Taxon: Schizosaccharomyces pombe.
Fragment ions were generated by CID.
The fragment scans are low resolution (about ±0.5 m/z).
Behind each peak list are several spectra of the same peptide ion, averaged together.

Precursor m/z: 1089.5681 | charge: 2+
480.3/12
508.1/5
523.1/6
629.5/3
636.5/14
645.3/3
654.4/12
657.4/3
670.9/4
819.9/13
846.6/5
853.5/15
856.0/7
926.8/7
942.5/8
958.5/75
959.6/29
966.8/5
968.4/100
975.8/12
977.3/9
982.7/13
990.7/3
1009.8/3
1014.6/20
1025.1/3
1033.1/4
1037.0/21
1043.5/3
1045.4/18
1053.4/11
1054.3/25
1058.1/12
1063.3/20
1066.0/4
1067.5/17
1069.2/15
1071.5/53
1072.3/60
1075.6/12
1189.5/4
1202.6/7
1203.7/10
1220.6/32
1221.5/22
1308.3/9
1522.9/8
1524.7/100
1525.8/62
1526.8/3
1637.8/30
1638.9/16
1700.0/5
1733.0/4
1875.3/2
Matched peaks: 523.1 b(5)-H2O, 645.3 y(5), 654.4 b(6), 819.9 y(14) 2+, 958.5 y(8), 959.6 y(8) isotope, 968.4 y(17) 2+, 1071.5 y(9), 1202.6 b(11)-H2O, 1203.7 b(11)-NH3, 1220.6 b(11), 1221.5 b(11) isotope, 1524.7 y(13), 1525.8 y(13) isotope, 1637.8 y(14), 1638.9 y(14) isotope, 1733.0 y(15)-H2O
Candidate: DQPSILPQEVLPSEVELER (prob. 90%)
PTMs: none | Theoretical neutral mass: 2177.1216 Da | Matched intensity: 59% | Cleavages seen: 6 of 18 | Protein match: Protein LTV1 (ltv1, Q10191) | Location: 120-138 | Species: Schizosaccharomyces pombe | Residues whose order the peaks leave open: D1-Q2, P3-I5, P7-V10, P12-E14, V15-R19